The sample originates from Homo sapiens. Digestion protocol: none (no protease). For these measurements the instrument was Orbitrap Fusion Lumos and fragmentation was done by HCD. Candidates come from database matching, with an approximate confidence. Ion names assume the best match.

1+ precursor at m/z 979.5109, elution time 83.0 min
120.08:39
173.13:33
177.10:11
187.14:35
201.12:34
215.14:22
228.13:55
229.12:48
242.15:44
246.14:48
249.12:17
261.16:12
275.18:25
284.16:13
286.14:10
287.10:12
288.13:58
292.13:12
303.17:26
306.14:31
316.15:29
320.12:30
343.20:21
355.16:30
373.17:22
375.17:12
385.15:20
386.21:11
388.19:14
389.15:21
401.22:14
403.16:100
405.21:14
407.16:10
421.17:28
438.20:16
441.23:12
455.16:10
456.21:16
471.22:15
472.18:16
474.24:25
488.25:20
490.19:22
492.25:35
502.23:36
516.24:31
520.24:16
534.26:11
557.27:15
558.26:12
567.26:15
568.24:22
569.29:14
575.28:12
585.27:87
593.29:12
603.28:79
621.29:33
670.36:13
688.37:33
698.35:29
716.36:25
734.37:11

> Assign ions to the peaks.
mz,ion
120.08,imm. F
173.13,a2
201.12,b2
228.13,y2-H2O
246.14,y2
286.14,int. LDG
288.13,int. GFT-H2O
306.14,int. GFT
316.15,b3
320.12,int. DGF
343.20,int. TIQ
355.16,b4-H2O
373.17,b4
421.17,int. DGFT
492.25,a5
502.23,b5-H2O
520.24,b5
593.29,a6
603.28,b6-H2O
621.29,b6
716.36,b7-H2O
734.37,b7

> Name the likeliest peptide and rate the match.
{"SLDGFTIQV": "confident, 98%"}

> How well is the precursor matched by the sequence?
The calculated m/z equals 979.5095; accordingly, the error equals +1.4 ppm.

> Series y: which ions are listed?
y2.

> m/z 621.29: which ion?
mz=621.29; ion=b6; description=the first 6 residues (SLDGFT), charge 1+

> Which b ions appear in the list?
b2, b3, b4, b5, b6 and b7.